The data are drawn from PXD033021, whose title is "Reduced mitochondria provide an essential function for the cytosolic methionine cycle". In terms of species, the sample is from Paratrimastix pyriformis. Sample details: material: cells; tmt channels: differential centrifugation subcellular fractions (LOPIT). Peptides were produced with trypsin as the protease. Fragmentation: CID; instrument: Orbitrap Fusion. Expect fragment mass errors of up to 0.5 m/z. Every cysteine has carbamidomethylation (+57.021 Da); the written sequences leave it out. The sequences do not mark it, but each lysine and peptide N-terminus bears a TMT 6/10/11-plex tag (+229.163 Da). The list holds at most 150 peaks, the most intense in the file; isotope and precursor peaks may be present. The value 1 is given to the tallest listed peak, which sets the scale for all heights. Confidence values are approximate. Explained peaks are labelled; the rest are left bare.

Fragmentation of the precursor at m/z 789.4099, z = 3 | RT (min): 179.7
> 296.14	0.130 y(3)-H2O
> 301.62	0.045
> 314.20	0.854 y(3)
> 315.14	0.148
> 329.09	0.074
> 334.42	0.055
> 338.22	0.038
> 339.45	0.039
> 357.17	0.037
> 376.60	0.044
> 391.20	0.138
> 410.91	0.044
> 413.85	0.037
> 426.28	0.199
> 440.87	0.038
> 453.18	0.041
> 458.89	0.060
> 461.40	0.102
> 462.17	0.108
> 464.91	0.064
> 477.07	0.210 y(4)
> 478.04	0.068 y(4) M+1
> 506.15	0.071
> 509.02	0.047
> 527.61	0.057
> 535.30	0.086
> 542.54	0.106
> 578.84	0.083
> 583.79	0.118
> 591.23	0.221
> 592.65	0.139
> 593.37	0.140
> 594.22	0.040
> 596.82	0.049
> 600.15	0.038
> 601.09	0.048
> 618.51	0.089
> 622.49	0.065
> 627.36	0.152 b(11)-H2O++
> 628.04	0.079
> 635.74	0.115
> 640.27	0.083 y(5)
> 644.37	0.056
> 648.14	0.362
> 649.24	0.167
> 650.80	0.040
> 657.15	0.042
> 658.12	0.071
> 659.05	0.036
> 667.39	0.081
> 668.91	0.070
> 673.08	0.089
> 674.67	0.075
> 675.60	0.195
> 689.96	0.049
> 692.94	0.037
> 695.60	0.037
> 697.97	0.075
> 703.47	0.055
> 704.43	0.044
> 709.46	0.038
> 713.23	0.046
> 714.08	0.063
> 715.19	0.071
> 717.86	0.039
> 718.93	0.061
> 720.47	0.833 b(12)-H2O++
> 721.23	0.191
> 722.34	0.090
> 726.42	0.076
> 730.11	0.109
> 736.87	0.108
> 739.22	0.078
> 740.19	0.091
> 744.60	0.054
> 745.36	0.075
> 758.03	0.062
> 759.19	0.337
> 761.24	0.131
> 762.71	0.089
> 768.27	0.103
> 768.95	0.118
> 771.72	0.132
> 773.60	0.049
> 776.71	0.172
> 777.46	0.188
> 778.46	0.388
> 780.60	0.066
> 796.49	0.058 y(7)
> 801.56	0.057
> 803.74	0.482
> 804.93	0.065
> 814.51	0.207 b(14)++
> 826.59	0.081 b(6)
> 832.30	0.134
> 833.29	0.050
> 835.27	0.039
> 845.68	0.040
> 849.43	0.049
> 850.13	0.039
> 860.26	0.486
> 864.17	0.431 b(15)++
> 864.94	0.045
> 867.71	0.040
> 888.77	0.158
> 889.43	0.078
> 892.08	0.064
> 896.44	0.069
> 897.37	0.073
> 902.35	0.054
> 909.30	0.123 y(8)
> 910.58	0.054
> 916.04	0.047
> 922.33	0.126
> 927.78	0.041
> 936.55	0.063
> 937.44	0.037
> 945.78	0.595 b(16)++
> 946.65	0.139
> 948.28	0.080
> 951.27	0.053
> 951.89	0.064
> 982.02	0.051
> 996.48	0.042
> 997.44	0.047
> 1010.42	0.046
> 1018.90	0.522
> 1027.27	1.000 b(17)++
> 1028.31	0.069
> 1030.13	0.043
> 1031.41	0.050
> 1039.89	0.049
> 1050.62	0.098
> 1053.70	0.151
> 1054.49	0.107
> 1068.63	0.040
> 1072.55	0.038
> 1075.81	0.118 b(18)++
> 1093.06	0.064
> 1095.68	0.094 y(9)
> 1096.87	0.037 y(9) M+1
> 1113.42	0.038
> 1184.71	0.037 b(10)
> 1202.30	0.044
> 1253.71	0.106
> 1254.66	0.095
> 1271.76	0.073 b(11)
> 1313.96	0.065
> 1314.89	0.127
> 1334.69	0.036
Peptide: ASPDLLAEGTSWLGVYYPPT - 0.90
Modified residues: only the fixed ones
Elemental formula: C108[13C]4H165N22[15N]O33
Monoisotopic mass: 2365.2045 Da
Share of listed intensity explained: 30%
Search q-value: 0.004
Protein: EGF-like domain-containing protein (PAPYR_5067, A0ABQ8UM10)
Position in protein: 155-174
Protein's organism: Paratrimastix pyriformis